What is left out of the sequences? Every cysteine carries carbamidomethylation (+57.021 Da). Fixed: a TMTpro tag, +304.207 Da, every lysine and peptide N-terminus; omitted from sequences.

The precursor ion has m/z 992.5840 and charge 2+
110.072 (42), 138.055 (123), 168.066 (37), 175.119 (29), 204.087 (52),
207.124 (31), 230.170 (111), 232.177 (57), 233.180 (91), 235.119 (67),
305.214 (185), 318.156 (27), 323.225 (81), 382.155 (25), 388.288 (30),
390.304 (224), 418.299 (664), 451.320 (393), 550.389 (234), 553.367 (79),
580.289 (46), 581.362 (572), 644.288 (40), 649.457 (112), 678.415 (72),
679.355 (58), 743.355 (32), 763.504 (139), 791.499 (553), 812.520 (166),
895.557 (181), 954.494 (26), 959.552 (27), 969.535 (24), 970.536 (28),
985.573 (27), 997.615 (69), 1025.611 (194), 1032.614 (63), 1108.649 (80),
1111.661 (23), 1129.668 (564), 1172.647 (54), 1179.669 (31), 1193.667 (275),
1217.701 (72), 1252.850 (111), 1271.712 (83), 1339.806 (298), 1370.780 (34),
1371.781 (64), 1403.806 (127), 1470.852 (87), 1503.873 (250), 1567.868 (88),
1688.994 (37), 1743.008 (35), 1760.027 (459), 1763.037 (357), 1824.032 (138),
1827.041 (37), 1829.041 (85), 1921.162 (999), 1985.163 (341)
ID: IYPLPHM(ox)YVVK (confidence 0.99)
PTMs: oxidation on M7 | Calculated mass: 1983.1513 Da | Error: +1.1 ppm | Bonds covered: 9 of 10 | Organism: Python bivittatus | Observed mass: 1983.153 Da
Assignments: 451.320 is y1; 550.389 is y2; 649.457 is y3; 812.520 is y4; 959.552 is y5; 1193.667 is y7; 1403.806 is y9; 418.299 is b1; 581.362 is b2; 678.415 is b3; 791.499 is b4; 1025.611 is b6; 1172.647 is b7; 895.557 is y5-CH4SO; 1032.614 is y6-CH4SO; 1129.668 is y7-CH4SO; 1339.806 is y9-CH4SO; 1108.649 is b7-CH4SO; 1271.712 is b8-CH4SO; 1370.780 is b9-CH4SO; 390.304 is a1; 553.367 is a2; 763.504 is a4; 997.615 is a6; 382.155 is internal-PHM(ox); 644.288 is internal-PHM(ox)YV; 743.355 is internal-PHM(ox)YVV; 110.072 is immonium H; 305.214 is cleaved tag

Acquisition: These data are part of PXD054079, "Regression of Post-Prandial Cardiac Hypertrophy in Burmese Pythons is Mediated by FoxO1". The biological material was derived from Python bivittatus. Sample conditions: material: heart ventricle tissue; mixed: pooled feeding timepoints (TMT multiplex). Digestion of the proteins employed trypsin. The peptides were measured on Q Exactive HF-X. Fragment peaks have been charge-reduced to 1+ wherever their charge could be determined.